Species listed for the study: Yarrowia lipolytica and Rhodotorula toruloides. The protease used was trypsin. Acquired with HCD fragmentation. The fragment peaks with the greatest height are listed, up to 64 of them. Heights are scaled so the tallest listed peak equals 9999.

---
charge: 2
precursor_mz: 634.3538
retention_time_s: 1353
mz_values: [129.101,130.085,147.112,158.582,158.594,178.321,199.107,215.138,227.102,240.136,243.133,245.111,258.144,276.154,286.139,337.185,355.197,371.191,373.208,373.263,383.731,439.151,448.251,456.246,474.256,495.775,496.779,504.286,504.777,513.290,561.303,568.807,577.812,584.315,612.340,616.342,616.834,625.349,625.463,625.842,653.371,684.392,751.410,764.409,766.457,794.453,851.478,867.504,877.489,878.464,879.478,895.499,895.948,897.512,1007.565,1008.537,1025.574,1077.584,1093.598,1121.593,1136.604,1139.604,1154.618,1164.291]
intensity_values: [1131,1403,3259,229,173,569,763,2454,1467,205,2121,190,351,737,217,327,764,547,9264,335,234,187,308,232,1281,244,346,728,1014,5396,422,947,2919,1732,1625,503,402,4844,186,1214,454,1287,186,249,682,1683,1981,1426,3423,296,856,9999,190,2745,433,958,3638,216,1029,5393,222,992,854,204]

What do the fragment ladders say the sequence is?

In neutral form, the 2+ precursor at m/z 634.3538 has a mass of 1266.693 Da.

y ladder, starting at 19.018 for water plus a proton, read from the C-terminus:
y1 147.112: +128.094 = K
y2 276.154: +129.042 = E
y3 373.208: +97.054 = P
y4 474.256: +101.048 = T
y6 684.392: +210.136 = a gap that could be L/I + P
y8 897.512: +213.120 = a gap that could be G + R, or N + V
y9 1025.574: +128.062 = Q
y10 1154.618: +129.044 = E
MH+ - last y ion: 113.08 = L/I

b ladder as read from the N-terminus, with a proton (1.007) as the base:
b2 243.133: +242.126 = a gap that could be E + L/I, or K + N
b3 371.191: +128.058 = Q
b5 584.315: +213.124 = a gap that could be G + R, or N + V
b7 794.453: +210.138 = a gap that could be L/I + P
b8 895.499: +101.046 = T
b10 1121.593: +226.094 = a gap that could be E + P
From the final b ion to the whole peptide (MH+ minus water): 128.10 = K

So far the sequence reads LEQ{213.124}{210.138}TPEK, with masses in place of the unread parts. L stands for leucine or isoleucine, which have the same mass.

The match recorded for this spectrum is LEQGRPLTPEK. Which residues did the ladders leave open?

213.124 = GR (calculated 213.123)
210.138 = PL (calculated 210.137)
The peptide's calculated mass is 1266.693 Da.

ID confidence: 0.99
Fragment annotation: 129.101 [y1-H2O]; 130.085 [y1-NH3]; 147.112 [y1]; 199.107 [TP internal]; 215.138 [a2]; 227.102 [PE internal]; 243.133 [b2]; 258.144 [y2-H2O]; 276.154 [y2]; 355.197 [y3-H2O]; 371.191 [b3]; 373.208 [y3]; 448.251 [b8^2+]; 456.246 [y4-H2O]; 474.256 [y4]; 496.779 [b9^2+]; 504.286 [y9-H2O^2+]; 504.777 [y9-NH3^2+]; 513.290 [y9^2+]; 561.303 [b10^2+]; 568.807 [y10-H2O^2+]; 577.812 [y10^2+]; 584.315 [b5]; 625.349 [p-H2O^2+]; 625.842 [p-NH3^2+]; 684.392 [y6]; 766.457 [a7]; 794.453 [b7]; 867.504 [a8]; 877.489 [b8-H2O]; 878.464 [b8-NH3]; 895.499 [b8]; 897.512 [y8]; 1007.565 [y9-H2O]; 1008.537 [y9-NH3]; 1025.574 [y9]; 1093.598 [a10]; 1121.593 [b10]; 1136.604 [y10-H2O]; 1154.618 [y10]